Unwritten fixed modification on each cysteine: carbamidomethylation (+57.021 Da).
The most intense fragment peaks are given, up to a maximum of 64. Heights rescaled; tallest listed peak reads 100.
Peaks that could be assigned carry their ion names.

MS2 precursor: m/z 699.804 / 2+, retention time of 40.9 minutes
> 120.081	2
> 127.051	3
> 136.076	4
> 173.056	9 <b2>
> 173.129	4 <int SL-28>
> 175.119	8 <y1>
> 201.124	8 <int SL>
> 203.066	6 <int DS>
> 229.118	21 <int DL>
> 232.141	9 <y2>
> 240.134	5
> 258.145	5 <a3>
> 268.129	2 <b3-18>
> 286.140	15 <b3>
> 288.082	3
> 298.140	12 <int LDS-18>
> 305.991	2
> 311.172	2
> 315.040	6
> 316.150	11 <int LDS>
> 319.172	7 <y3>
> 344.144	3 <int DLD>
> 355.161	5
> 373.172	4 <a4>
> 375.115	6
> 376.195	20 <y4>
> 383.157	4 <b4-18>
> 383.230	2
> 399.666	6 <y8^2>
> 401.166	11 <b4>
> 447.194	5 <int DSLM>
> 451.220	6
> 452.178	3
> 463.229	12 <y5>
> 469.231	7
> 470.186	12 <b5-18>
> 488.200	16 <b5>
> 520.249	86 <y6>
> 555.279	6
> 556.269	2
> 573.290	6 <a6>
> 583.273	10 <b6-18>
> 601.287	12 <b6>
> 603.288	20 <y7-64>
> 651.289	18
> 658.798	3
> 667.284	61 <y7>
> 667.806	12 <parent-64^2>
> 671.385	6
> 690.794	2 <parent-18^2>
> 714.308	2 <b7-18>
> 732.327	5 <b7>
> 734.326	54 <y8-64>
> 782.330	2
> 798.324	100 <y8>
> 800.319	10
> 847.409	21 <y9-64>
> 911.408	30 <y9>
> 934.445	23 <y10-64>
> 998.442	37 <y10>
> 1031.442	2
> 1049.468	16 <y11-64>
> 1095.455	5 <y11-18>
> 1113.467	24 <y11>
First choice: GDLDSLMM(ox)GSGSGR (probable)
Modifications: oxidation on M8
Bond coverage: 12 of 13
Source protein: TLD domain-containing protein 2 (TLDC2, A0PJX2)
Position in protein: 160-173
Neutral mass: 1397.593 Da

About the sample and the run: Material from Homo sapiens was analysed. The enzyme used for digestion was trypsin. Fragmentation by HCD.